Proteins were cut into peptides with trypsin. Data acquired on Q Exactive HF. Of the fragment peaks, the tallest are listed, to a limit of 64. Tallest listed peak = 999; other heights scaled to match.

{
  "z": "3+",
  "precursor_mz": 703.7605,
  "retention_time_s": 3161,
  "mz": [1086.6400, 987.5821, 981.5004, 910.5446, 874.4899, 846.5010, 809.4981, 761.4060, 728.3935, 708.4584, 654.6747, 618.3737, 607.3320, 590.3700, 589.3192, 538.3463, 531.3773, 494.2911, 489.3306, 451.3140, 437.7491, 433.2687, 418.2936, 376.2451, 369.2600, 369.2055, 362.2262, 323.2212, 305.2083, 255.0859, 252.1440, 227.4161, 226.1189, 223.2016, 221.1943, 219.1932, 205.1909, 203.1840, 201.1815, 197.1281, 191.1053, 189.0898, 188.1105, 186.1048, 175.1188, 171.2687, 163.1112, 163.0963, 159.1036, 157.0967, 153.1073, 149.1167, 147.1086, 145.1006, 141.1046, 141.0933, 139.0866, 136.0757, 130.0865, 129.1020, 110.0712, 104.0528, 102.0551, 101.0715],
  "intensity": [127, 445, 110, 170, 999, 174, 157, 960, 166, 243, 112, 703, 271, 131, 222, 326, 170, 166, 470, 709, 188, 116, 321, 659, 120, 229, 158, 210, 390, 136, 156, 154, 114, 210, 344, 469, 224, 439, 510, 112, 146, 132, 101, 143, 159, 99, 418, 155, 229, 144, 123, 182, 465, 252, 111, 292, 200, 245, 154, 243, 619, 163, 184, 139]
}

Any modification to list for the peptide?
Yes. Modification list: an iTRAQ 8-plex tag on the N-terminus and an iTRAQ 8-plex tag on K16.

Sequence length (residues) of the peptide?
16 residues long.

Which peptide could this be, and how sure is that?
{"(+304.21)-GASSPGILVLTTGLSK(+304.21)": 0.99}

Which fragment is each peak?
305.21 cleaved tag, 433.27 b(2), 451.31 y(1), 538.35 y(2), 589.32 b(4)-H2O, 607.33 b(4), 708.46 y(4), 761.41 b(6), 809.50 y(5), 874.49 b(7), 910.54 y(6), 1086.64 b(9)

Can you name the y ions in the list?
y1, y2, y4, y5 and y6.

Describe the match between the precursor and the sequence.
With a calculated m/z of 703.7628, the error comes to -3.3 ppm.

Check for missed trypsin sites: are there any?
It has none.

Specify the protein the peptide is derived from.
Rho guanine nucleotide exchange factor 7 (ARHGEF7, A0A452G6V9), residues 369 to 384; number of other genes with the same peptide: 1.